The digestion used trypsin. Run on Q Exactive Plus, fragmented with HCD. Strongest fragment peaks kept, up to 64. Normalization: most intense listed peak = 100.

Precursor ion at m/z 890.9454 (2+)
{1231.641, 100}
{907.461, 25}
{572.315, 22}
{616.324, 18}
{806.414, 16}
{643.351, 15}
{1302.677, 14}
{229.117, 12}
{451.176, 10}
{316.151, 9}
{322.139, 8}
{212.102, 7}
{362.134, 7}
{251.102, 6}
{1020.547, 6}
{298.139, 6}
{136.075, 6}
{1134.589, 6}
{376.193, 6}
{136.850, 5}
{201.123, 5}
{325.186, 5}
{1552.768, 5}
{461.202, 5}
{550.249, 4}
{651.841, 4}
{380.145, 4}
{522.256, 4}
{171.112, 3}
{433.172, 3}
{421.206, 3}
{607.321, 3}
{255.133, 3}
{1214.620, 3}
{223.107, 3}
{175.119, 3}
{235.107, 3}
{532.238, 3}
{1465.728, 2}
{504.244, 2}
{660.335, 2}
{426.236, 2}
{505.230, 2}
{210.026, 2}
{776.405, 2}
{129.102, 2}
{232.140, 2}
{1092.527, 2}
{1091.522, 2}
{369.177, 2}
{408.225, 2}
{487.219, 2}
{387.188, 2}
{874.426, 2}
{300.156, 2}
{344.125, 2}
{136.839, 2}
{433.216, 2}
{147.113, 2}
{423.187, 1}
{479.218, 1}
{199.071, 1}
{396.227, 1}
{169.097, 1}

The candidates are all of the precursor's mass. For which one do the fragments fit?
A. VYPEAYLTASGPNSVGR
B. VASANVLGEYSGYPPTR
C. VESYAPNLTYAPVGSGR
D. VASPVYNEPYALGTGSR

Chosen: C (VESYAPNLTYAPVGSGR). Matched ions (b and y): 2 for A, 3 for B, 20 for C and 2 for D.

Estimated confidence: confident
Ions assigned: 136.075 -> imm(Y), 169.097 -> int. AP, 175.119 -> y1, 201.123 -> a2, 212.102 -> int. PN, 223.107 -> int. SY-CO, 229.117 -> b2, 232.140 -> y2, 235.107 -> int. YA, 251.102 -> int. SY, 298.139 -> b3-H2O, 316.151 -> b3, 322.139 -> int. SYA, 325.186 -> int. PNL, 362.134 -> int. ESY-H2O, 376.193 -> y4, 380.145 -> int. ESY, 426.236 -> int. PNLT, 461.202 -> b4-H2O, 479.218 -> b4, 522.256 -> a5, 532.238 -> b5-H2O, 550.249 -> b5, 572.315 -> y6, 607.321 -> y12-H2O 2+, 616.324 -> y12 2+, 643.351 -> y7, 651.841 -> y13 2+, 660.335 -> int. PNLTYA, 806.414 -> y8, 874.426 -> b8, 907.461 -> y9, 1020.547 -> y10, 1134.589 -> y11, 1214.620 -> y12-NH3, 1231.641 -> y12, 1302.677 -> y13, 1465.728 -> y14, 1552.768 -> y15